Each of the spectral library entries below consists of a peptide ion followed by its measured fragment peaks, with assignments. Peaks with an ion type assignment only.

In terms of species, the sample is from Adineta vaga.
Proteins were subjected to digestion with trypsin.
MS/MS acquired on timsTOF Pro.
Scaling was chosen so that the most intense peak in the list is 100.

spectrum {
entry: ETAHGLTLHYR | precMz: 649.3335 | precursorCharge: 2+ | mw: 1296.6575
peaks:
439.201: 9 <b4>
498.775: 44 <y8++>
588.322: 17 <y4>
609.303: 25 <b6>
640.331: 70 <precursor-H2O++>
689.372: 43 <y5>
710.344: 13 <b7>
802.461: 19 <y6>
859.480: 100 <y7>
}
Confidence in the match: 95%

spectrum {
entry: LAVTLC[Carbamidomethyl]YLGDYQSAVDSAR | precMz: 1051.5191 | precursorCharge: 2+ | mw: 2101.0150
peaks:
333.189: 14 <y3>
367.230: 29 <b4-H2O>
385.245: 63 <b4>
437.185: 23 <internal-LC[Carbamidomethyl]Y>
448.216: 30 <y4>
470.333: 15 <a5>
480.320: 56 <b5-H2O>
498.328: 27 <b5>
547.282: 22 <y5>
640.353: 30 <b6-H2O>
658.356: 15 <b6>
705.354: 62 <y7>
803.406: 16 <b7-H2O>
821.419: 32 <b7>
833.420: 26 <y8>
934.504: 64 <b8>
991.518: 14 <b9>
996.472: 41 <y9>
1042.509: 23 <precursor-H2O++>
1111.501: 26 <y10>
1168.524: 100 <y11>
1397.679: 13 <b12>
}
Confidence in the match: 98%

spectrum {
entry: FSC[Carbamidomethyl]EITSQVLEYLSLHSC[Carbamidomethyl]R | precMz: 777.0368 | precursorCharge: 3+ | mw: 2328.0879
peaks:
290.081: 21 <internal-C[Carbamidomethyl]E>
377.128: 40 <b3-H2O>
395.141: 10 <b3>
422.181: 32 <y3>
430.227: 18 <internal-ITSQ>
490.197: 11 <internal-SC[Carbamidomethyl]EI>
504.212: 14 <internal-C[Carbamidomethyl]EIT>
524.180: 44 <b4>
559.240: 60 <y4>
609.272: 12 <a5>
637.267: 31 <b5>
672.328: 9 <y5>
688.851: 13 <y11++>
689.353: 19 <y11++ 13C>
699.007: 20 <y17+++>
720.314: 23 <b6-H2O>
752.888: 19 <y12++>
759.359: 74 <y6>
796.399: 34 <y13++>
837.921: 16 <y14-H2O++>
846.921: 77 <y14++>
847.425: 100 <y14++ 13C>
854.418: 9 <y7-H2O>
872.442: 45 <y7>
903.467: 48 <y15++>
967.991: 19 <y16++>
968.488: 32 <y16++ 13C>
1035.497: 18 <y8>
1048.000: 24 <y17++>
1091.516: 11 <y18++>
}
Confidence in the match: 98%

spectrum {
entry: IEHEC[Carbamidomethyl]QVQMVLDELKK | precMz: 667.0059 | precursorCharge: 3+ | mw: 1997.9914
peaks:
215.137: 5 <a2>
228.136: 6 <internal-QV>
358.163: 9 <internal-LDE>
399.171: 14 <b6++>
448.701: 18 <b7++>
459.225: 5 <internal-MVLD>
488.290: 8 <y8++>
504.224: 7 <b8-NH3++>
509.235: 5 <b4>
512.732: 30 <b8++>
517.337: 19 <y4>
543.302: 6 <y9-H2O++>
543.800: 7 <y9-NH3++>
552.310: 10 <y9++>
555.202: 7 <internal-HEC[Carbamidomethyl]Q>
578.251: 29 <b9++>
586.293: 7 <y14+++>
632.362: 56 <y5>
669.271: 19 <b5>
745.448: 100 <y6>
797.328: 70 <b6>
826.506: 5 <y7-H2O>
844.514: 59 <y7>
896.391: 49 <b7>
975.557: 74 <y8>
1024.457: 34 <b8>
1086.587: 7 <y9-NH3>
1087.582: 9 <y9-NH3 13C>
1103.620: 23 <y9>
1155.490: 14 <b9>
}
Confidence in the match: 99%

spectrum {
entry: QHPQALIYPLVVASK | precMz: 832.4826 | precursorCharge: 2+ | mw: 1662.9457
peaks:
248.116: 10 <b2-H2O>
249.098: 12 <b2-NH3>
266.125: 9 <b2>
305.182: 9 <y3>
363.181: 9 <b3>
404.251: 9 <y4>
410.238: 8 <internal-PQAL>
480.322: 5 <internal-PLVVA>
523.329: 9 <internal-PQALI>
524.784: 7 <b9++>
545.249: 9 <b5-NH3>
581.323: 8 <b10++>
630.858: 9 <b11++>
658.332: 5 <b6-NH3>
675.360: 10 <b6>
686.390: 9 <internal-PQALIY>
699.924: 33 <y13++>
713.456: 25 <y7>
771.420: 14 <b7-NH3>
788.448: 7 <b7>
823.476: 66 <precursor-H2O++>
823.972: 100 <precursor-NH3++>
876.518: 15 <y8>
934.483: 12 <b8-NH3>
951.507: 11 <b8>
989.607: 10 <y9>
1102.686: 5 <y10>
1173.727: 9 <y11>
1260.724: 4 <b11>
1398.838: 9 <y13>
}
Confidence in the match: 99%